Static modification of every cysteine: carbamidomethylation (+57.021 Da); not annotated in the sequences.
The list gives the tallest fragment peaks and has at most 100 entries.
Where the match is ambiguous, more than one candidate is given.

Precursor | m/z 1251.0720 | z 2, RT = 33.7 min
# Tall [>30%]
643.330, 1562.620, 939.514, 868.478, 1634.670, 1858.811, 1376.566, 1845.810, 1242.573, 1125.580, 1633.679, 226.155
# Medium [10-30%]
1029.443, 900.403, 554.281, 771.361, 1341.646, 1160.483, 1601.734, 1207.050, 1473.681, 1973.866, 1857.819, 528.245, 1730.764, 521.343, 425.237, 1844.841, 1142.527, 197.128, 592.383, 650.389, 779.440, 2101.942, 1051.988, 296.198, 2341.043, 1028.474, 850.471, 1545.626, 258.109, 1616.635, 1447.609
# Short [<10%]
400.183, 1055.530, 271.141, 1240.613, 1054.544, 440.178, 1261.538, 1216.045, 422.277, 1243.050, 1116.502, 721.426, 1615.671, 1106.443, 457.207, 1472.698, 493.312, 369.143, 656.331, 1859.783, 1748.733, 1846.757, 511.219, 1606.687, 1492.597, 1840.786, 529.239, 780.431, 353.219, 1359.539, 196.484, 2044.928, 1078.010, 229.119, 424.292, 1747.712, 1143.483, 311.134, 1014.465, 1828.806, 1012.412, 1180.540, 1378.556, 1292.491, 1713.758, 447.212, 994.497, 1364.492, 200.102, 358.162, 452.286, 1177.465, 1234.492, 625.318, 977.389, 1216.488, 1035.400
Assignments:
447.212 y4
643.330 y6 +PV
868.478 y8 +PK
939.514 y9 +A
1054.544 y10 +D
1125.580 y11 +A
1240.613 y12 +D
1341.646 y13 +T
1472.698 y14 +M
1601.734 y15 +E
1730.764 y16 +E
1845.810 y17 +D
1973.866 y18 +K
2044.928 y19 +A
2101.942 y20 +G
271.141 b3 +AAQ
400.183 b4 +E
457.207 b5 +G
528.245 b6 +A
656.331 b7 +K
771.361 b8 +D
900.403 b9 +E
1029.443 b10 +E
1160.483 b11 +M
1261.538 b12 +T
1376.566 b13 +D
1447.609 b14 +A
1562.620 b15 +D
1633.679 b16 +A
1858.811 b18 +PK
625.318 y6-H2O
850.471 y8-H2O
1713.758 y16-NH3
1828.806 y17-NH3
1014.465 y19-NH3^2
2341.043 y22-H2O
1207.050 y23-NH3^2
440.178 b5-NH3
511.219 b6-NH3
1012.412 b10-NH3
1143.483 b11-NH3
1359.539 b13-NH3
1545.626 b15-NH3
1615.671 b16-H2O
1616.635 b16-NH3
1840.786 b18-H2O
1242.573 p-NH3^2
197.128 int. PV
200.102 int. AQ
226.155 int. PK
229.119 int. VE
258.109 int. QE
296.198 int. PVV
358.162 int. VEE
422.277 int. PKPV
424.292 int. KPVV
425.237 int. PVVE
521.343 int. PKPVV
554.281 int. PVVEE
650.389 int. PKPVVE
1634.670 b16 M+1
Proposed sequence: AAQEGAKDEEMTDADAPKPVVEEA
P(correct): 99%
Molecular formula: C103H165N27O43S
Calculated monoisotopic mass: 2500.1275 Da
Explained intensity: 83%
Bonds covered: 16 of 23
Protein: Heat shock protein Hsp88 (SMACR_01721, A0A8S8ZYJ1)
Position in protein: 684-707
Taxon: Sordaria macrospora
Precursor neutral mass: 2500.129 Da
Residues whose order the peaks leave open: A1-Q3, P17-K18, P19-V20, V21-A24

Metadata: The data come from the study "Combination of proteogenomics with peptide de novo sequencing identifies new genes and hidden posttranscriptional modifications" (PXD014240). Source organism: Sordaria macrospora. Conditions of this sample: strain: R19027 (wild type); genotype: wild type; genome: PRJNA391581; material: mycelium; time: 7 days; medium: BMM liquid medium; method: trypsin digestion, pH 8. Digestion was done with trypsin.